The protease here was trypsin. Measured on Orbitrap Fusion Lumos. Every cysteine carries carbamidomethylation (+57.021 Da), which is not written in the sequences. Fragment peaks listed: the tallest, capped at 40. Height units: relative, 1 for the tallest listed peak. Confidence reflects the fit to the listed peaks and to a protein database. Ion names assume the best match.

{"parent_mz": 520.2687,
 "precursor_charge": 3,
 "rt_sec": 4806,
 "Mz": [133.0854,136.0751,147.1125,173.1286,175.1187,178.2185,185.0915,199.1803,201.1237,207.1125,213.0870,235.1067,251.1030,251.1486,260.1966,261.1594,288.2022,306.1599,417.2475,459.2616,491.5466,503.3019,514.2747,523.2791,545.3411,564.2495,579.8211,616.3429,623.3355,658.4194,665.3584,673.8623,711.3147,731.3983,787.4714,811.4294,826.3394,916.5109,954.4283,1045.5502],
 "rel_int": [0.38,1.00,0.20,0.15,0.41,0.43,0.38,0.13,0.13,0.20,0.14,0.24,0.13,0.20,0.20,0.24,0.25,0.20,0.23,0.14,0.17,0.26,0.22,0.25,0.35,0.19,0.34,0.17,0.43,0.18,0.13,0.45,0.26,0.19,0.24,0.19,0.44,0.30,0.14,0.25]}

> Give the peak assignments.
673.8623 y11^2+ | 623.3355 y10^2+ | 175.1187 y1 | 185.0915 a2 | 545.3411 y4 | 579.8211 y9^2+ | 916.5109 y7 | 1045.5502 y8 | 523.2791 y8^2+ | 288.2022 y2 | 787.4714 y6 | 417.2475 y3 | 658.4194 y5 | 173.1286 internal SL-CO | 213.0870 b2 | 201.1237 internal SL

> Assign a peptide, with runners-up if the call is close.
  DPTSLEEEIKEIR, 99%

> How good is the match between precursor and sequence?
Theoretical m/z = 520.2701, thus error = -2.8 ppm.